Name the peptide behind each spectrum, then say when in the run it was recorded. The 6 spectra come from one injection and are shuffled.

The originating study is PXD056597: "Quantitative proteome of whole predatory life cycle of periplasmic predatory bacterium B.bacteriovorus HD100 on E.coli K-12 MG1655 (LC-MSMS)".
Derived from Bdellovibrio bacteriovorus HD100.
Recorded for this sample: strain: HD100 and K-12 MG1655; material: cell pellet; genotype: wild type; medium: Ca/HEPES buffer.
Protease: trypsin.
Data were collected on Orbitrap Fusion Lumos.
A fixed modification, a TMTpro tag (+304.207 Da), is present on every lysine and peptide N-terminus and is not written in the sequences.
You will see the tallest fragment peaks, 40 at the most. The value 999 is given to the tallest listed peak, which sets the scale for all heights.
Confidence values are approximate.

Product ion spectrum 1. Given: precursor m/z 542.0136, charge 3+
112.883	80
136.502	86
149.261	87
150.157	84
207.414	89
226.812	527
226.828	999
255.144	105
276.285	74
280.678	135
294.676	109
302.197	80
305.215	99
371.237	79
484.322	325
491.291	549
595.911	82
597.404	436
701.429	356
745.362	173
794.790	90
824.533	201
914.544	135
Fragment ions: y3 +VPR at 371.24; y4 +I at 484.32; y5 +L at 597.40; y7 +NL at 824.53; b1 +W at 491.29; b3 +PL at 701.43; b5 +VN at 914.54; y2-NH3 at 255.14; cleaved tag at 305.22
Candidates, best first:
#1 WPLVNLLIVPR (confidence 0.99)
tR = 95.5 min

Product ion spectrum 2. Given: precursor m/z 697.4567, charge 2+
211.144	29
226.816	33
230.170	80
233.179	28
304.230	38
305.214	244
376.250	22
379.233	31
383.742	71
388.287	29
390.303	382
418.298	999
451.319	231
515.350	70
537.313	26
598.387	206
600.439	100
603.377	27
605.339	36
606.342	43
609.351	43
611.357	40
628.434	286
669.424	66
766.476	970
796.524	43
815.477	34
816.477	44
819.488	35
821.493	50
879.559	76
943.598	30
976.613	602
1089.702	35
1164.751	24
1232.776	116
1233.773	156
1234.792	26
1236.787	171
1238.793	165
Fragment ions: y1 +K at 451.32; y2 +F at 598.39; y3 +A at 669.42; y4 +P at 766.48; y4²⁺ at 383.74; y5 +L at 879.56; y6 +P at 976.61; b1 +L at 418.30; b2 +P at 515.35; b3 +L at 628.43; b5 +PA at 796.52; b6 +F at 943.60; a1 at 390.30; a3 at 600.44; int PL at 211.14; int PLPA at 379.23; cleaved tag at 305.21
Candidates, best first:
#1 LPLPAFK (confidence 0.99)
tR = 84.2 min

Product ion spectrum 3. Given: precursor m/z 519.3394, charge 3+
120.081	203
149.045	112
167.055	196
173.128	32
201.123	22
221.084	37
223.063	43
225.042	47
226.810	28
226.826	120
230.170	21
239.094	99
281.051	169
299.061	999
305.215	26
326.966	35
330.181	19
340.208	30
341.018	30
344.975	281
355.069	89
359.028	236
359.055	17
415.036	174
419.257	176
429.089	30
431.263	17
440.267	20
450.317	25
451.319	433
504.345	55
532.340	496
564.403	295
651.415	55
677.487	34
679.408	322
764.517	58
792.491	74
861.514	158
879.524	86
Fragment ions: y1 +K at 451.32; y2 +L at 564.40; y3 +L at 677.49; y4 +S at 764.52; b1 +N at 419.26; b2 +L at 532.34; b3 +F at 679.41; b4 +L at 792.49; b5 +S at 879.52; b5-H2O at 861.51; a2 at 504.35; a3 at 651.42; int LS-CO at 173.13; int LS at 201.12; Imm-F at 120.08; cleaved tag at 305.22
Candidates, best first:
#1 NLFLSLLK (confidence 0.99)
tR = 92.5 min

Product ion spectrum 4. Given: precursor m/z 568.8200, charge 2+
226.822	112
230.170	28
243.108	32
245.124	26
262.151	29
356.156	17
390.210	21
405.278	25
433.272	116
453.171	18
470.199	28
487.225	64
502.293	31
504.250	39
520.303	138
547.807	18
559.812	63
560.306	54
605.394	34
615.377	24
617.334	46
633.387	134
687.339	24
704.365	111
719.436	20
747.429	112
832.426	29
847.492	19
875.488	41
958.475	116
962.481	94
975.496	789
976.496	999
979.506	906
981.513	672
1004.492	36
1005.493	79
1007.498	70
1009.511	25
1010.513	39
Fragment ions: y2 +SR at 262.15; y3 +Q at 390.21; y4 +N at 504.25; y5 +L at 617.33; y6 +S at 704.37; b1 +Q at 433.27; b2 +S at 520.30; b3 +L at 633.39; b4 +N at 747.43; b5 +Q at 875.49; y2-NH3 at 245.12; y4-NH3 at 487.23; y6-NH3 at 687.34; b2-H2O at 502.29; b3-H2O at 615.38; a1 at 405.28; a3 at 605.39; a4 at 719.44; a5 at 847.49; prec-H2O²⁺ at 559.81; prec-NH3²⁺ at 560.31
Candidates, best first:
#1 QSLNQSR (confidence 0.99)
tR = 25.8 min

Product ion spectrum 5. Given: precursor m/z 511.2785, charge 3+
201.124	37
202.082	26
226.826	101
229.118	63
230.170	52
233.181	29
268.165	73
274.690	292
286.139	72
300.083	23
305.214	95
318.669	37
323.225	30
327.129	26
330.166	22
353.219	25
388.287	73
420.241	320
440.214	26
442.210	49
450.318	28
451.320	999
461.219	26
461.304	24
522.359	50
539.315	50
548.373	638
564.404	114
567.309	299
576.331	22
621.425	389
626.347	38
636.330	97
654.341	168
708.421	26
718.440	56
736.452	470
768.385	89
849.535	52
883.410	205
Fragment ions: y1 +K at 451.32; y2 +P at 548.37; y2²⁺ at 274.69; b1 +D at 420.24; b2 +F at 567.31; b3 +S at 654.34; b4 +N at 768.39; b5 +D at 883.41; b3-H2O at 636.33; a2 at 539.32; a3 at 626.35; int SN at 202.08; cleaved tag at 305.21
Candidates, best first:
#1 DFSNDTPK (confidence 0.99)
tR = 47.8 min

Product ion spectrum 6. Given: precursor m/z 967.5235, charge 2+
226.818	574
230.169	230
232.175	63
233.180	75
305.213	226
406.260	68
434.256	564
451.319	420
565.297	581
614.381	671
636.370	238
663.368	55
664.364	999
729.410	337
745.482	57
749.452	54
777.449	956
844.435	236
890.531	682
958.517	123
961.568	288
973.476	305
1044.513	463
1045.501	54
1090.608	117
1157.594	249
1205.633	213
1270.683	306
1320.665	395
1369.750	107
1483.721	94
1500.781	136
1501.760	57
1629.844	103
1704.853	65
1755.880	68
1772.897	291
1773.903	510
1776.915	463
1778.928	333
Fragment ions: y1 +K at 451.32; y2 +Y at 614.38; y3 +D at 729.41; y4 +D at 844.44; y5 +E at 973.48; y6 +A at 1044.51; y7 +L at 1157.59; y8 +L at 1270.68; y9 +V at 1369.75; y10 +M at 1500.78; b1 +E at 434.26; b2 +M at 565.30; b3 +V at 664.36; b4 +L at 777.45; b5 +L at 890.53; b6 +A at 961.57; b7 +E at 1090.61; b8 +D at 1205.63; b9 +D at 1320.67; b10 +Y at 1483.72; a1 at 406.26; a3 at 636.37; a4 at 749.45; prec-H2O²⁺ at 958.52; cleaved tag at 305.21
Candidates, best first:
#1 EMVLLAEDDYK (confidence 0.99)
tR = 78.3 min